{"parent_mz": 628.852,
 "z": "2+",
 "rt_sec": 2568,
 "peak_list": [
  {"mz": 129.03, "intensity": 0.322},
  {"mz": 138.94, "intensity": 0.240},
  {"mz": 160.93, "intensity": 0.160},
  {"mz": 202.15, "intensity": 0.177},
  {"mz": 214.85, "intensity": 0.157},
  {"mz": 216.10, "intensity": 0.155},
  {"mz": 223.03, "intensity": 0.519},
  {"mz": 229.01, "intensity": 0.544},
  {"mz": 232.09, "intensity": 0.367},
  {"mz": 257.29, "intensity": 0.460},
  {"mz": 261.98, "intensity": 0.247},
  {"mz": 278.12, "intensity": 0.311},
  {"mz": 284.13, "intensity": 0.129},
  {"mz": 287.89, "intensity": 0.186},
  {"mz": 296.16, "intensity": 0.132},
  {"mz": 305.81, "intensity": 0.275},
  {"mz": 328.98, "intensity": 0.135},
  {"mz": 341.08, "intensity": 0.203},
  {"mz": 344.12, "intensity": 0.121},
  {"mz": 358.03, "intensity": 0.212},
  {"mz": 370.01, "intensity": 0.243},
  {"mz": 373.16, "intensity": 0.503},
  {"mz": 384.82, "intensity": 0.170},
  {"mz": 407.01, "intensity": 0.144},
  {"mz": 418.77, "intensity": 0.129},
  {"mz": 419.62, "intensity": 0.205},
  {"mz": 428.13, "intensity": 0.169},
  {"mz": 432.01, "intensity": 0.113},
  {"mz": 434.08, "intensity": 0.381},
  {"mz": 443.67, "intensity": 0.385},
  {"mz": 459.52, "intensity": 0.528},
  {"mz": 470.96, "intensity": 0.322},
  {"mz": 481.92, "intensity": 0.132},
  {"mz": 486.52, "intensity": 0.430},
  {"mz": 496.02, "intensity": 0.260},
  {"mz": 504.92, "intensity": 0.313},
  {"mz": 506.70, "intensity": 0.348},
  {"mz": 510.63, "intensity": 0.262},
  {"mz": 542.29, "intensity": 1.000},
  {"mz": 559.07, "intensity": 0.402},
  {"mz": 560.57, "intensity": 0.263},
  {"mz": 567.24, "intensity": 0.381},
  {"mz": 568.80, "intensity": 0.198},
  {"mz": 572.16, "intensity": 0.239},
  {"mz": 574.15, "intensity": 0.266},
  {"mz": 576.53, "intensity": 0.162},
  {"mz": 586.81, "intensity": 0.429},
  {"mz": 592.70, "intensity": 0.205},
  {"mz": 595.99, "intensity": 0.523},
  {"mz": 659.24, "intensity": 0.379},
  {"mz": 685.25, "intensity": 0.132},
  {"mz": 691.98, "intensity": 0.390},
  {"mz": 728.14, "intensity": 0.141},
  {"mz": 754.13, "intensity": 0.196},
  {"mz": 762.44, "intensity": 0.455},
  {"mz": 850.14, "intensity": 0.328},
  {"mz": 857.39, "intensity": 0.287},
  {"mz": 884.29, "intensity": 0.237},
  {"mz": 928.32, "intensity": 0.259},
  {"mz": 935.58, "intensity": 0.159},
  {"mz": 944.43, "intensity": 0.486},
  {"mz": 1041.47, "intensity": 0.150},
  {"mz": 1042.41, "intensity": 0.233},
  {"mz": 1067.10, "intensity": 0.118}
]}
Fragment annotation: 129.03 (y1-H2O); 216.10 (b2); 328.98 (b3); 373.16 (y3); 470.96 (b5); 857.39 (y8); 884.29 (b9); 928.32 (y9); 1041.47 (y10)
Possible sequences:
1) SQLAAGSRLPEK: 98%
Modified residues: none | Calculated mass: 1255.6884 Da | Cleavages seen: 5 of 11 | Species: Cupriavidus necator | Order not shown by the fragments: S1-Q2, G6-L9, P10-K12

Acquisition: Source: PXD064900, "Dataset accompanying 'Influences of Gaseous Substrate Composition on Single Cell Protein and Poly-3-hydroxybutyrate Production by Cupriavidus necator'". The sample derives from Cupriavidus necator H16. Conditions of this sample: strain: H16 (ATCC 17699); material: cell pellet; medium: defined minimal medium DSM 55 modified. Digested with trypsin. Analysis was carried out on Orbitrap Fusion Lumos. Low-resolution MS/MS; allow 0.5 m/z on fragment masses.